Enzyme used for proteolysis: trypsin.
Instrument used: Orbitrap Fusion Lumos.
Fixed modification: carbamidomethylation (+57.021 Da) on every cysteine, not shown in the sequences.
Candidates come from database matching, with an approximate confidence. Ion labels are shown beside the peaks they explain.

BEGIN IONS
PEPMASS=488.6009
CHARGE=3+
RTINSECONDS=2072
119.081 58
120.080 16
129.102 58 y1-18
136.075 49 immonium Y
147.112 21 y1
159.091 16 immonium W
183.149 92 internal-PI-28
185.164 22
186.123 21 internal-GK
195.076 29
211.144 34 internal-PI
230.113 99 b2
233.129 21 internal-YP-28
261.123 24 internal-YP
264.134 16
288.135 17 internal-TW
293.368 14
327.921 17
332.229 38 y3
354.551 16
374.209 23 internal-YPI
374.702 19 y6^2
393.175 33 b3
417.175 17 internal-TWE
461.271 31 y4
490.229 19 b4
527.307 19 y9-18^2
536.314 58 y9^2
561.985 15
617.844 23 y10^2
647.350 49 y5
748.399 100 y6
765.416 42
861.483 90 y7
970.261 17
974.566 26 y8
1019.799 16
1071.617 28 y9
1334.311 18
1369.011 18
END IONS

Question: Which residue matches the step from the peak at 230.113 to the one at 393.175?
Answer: The difference is 163.062, which corresponds to tyrosine (Y), residue mass 163.063.

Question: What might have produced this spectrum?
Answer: TQYPILTWEGKK (high, 99%)

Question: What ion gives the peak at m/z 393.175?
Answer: The annotation at m/z 393.175 is b3, which stands for the first 3 residues (TQY), charge 1+.